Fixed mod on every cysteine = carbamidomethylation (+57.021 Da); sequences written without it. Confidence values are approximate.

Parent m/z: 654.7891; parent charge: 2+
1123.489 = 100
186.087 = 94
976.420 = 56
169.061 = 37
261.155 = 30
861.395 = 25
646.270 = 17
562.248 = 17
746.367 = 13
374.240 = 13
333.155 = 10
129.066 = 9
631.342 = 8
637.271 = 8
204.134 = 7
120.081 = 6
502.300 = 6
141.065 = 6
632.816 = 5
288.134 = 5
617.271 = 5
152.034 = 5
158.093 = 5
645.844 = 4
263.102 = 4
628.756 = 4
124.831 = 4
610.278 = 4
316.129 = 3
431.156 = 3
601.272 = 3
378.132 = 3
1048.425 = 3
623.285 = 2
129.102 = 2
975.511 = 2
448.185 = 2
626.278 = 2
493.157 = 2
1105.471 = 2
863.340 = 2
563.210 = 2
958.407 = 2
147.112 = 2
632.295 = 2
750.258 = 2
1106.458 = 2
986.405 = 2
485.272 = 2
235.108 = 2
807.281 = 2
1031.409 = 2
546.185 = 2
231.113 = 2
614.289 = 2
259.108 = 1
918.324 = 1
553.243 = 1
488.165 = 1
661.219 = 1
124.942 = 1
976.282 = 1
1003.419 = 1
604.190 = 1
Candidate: GQFDDDEQLGGK (0.99)
Mods: none
Theoretical neutral mass: 1307.5630 Da
Share of listed intensity explained: 85%
Backbone bonds with an ion: 11 of 11
Protein's organism: Schizosaccharomyces pombe
Precursor neutral mass: 1307.564 Da
Residues the ladder does not order: none
Peak labels:
1123.489 = 100 (y10)
186.087 = 94 (b2)
976.420 = 56 (y9)
169.061 = 37 (b2-NH3)
261.155 = 30 (y3)
861.395 = 25 (y8)
646.270 = 17 (precursor-NH3^2)
562.248 = 17 (y10^2)
746.367 = 13 (y7)
374.240 = 13 (y4)
333.155 = 10 (b3)
129.066 = 9 (none)
631.342 = 8 (y6)
637.271 = 8 (none)
204.134 = 7 (y2)
120.081 = 6 (immonium F)
502.300 = 6 (y5)
141.065 = 6 (none)
632.816 = 5 (none)
288.134 = 5 (none)
617.271 = 5 (y11-H2O^2)
152.034 = 5 (none)
158.093 = 5 (a2)
645.844 = 4 (none)
263.102 = 4 (internal FD)
628.756 = 4 (none)
124.831 = 4 (none)
610.278 = 4 (none)
316.129 = 3 (b3-NH3)
431.156 = 3 (b4-NH3)
601.272 = 3 (none)
378.132 = 3 (internal FDD)
1048.425 = 3 (b9)
623.285 = 2 (none)
129.102 = 2 (y1-H2O)
975.511 = 2 (none)
448.185 = 2 (b4)
626.278 = 2 (y11^2)
493.157 = 2 (internal FDDD)
1105.471 = 2 (y10-H2O)
863.340 = 2 (none)
563.210 = 2 (b5)
958.407 = 2 (y9-H2O)
147.112 = 2 (y1)
632.295 = 2 (none)
750.258 = 2 (none)
1106.458 = 2 (y10-NH3)
986.405 = 2 (none)
485.272 = 2 (y5-NH3)
235.108 = 2 (internal FD-CO)
807.281 = 2 (b7)
1031.409 = 2 (none)
546.185 = 2 (b5-NH3)
231.113 = 2 (none)
614.289 = 2 (none)
259.108 = 1 (none)
918.324 = 1 (none)
553.243 = 1 (y10-H2O^2)
488.165 = 1 (internal DDEQ)
661.219 = 1 (none)
124.942 = 1 (none)
976.282 = 1 (none)
1003.419 = 1 (none)
604.190 = 1 (none)

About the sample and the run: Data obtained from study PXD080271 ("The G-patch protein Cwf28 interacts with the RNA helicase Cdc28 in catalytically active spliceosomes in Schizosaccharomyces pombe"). Species: Schizosaccharomyces pombe. Experimental condition: strain: h- cwf28-TAP::KanMX4; genotype: Cwf28 C-terminally TAP-tagged; material: tandem affinity purification eluate from cells; treatment: bait: Cwf28-TAP; medium: YE + 5S, 32 °C; extract: tandem affinity purification, tryptic digest. The enzyme used for digestion was trypsin. Spectra were acquired by HCD fragmentation; the instrument was LTQ Orbitrap Elite.